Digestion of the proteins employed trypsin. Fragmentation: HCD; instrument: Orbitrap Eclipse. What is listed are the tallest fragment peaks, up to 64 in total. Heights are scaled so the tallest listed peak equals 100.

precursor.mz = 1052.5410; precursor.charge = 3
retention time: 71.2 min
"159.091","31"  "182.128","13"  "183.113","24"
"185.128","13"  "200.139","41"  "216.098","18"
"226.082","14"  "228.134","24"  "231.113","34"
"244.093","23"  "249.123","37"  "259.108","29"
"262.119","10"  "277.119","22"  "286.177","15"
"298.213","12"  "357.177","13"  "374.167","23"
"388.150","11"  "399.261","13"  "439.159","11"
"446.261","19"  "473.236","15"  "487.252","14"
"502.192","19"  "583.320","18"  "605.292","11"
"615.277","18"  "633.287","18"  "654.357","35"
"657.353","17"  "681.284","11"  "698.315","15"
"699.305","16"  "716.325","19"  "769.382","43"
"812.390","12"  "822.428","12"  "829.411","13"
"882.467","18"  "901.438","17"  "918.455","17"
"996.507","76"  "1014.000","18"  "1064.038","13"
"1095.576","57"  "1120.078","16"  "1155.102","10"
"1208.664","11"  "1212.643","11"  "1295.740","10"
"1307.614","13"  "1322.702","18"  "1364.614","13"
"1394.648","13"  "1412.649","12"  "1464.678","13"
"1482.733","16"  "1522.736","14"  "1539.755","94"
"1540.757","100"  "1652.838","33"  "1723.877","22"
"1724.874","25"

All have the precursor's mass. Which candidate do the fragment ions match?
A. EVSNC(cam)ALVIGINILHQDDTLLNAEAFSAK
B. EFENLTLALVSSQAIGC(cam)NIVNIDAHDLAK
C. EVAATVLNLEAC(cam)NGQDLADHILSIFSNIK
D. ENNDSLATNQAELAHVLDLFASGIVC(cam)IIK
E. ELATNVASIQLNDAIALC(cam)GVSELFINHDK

EFENLTLALVSSQAIGC(cam)NIVNIDAHDLAK (B).

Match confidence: 0.99
What each peak is: 185.128 int(LA), 200.139 y2-H2O, 216.098 int(SQ), 226.082 int(EN-H2O), 228.134 int(NL), 244.093 int(EN), 249.123 a2, 259.108 b2-H2O, 277.119 b2, 286.177 int(TLA), 298.213 int(LAL), 357.177 int(ENL), 374.167 int(SSQA), 388.150 b3-H2O, 399.261 int(LTLA), 439.159 int(DAHD), 446.261 y4, 502.192 b4-H2O, 583.320 y5, 605.292 a5, 615.277 b5-H2O, 633.287 b5, 654.357 y6, 716.325 b6-H2O, 769.382 y7, 829.411 b7-H2O, 882.467 y8, 918.455 b8, 996.507 y9, 1095.576 y10, 1155.102 y22 2+, 1208.664 y11, 1322.702 y12, 1482.733 y13, 1522.736 y14-NH3, 1539.755 y14, 1540.757 y14 13C, 1652.838 y15, 1723.877 y16, 1724.874 y16 13C